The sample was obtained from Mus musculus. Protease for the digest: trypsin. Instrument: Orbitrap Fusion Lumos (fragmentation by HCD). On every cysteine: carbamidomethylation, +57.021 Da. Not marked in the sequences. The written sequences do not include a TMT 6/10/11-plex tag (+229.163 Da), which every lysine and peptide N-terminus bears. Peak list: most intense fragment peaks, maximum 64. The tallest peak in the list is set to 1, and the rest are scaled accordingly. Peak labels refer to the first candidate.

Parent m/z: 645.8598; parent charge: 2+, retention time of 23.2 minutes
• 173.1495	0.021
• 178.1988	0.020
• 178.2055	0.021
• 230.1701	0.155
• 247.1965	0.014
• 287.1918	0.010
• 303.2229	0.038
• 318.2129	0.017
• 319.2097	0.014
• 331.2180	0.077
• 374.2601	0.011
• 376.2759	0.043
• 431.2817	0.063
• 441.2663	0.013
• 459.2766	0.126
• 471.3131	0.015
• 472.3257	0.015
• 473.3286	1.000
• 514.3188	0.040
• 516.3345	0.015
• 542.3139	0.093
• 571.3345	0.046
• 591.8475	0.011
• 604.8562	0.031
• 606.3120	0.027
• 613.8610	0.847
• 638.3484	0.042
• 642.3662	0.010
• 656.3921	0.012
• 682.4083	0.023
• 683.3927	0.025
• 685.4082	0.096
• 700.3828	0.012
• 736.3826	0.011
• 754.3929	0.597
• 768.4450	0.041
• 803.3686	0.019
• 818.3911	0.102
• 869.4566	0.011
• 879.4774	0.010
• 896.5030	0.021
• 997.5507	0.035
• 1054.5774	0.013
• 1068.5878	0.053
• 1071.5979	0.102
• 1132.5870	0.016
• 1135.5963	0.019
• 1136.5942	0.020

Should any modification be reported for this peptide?
Affirmative: oxidation on M3.

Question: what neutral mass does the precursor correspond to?
A neutral mass of 1289.705 Da follows from (m/z − 1.00728) × 2.

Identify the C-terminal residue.
Residue: lysine (K).

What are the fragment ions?
y1 +K: 376.2759
y2 +P: 473.3286
y4 +PD: 685.4082
b1 +T: 331.2180
b2 +Q: 459.2766
b3 +M(ox): 606.3120
b5 +PD: 818.3911
y3-NH3: 571.3345
y5-CH4SO: 768.4450
y6-CH4SO: 896.5030
b2-H2O: 441.2663
b3-CH4SO: 542.3139
b5-CH4SO: 754.3929
a1: 303.2229
a2: 431.2817
precursor-CH4SO++: 613.8610
whole tag: 230.1701

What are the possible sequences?
TQM(ox)PDPK [0.99]

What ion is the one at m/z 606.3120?
m/z 606.3120, ion b3, the first 3 residues (TQM), charge 1+.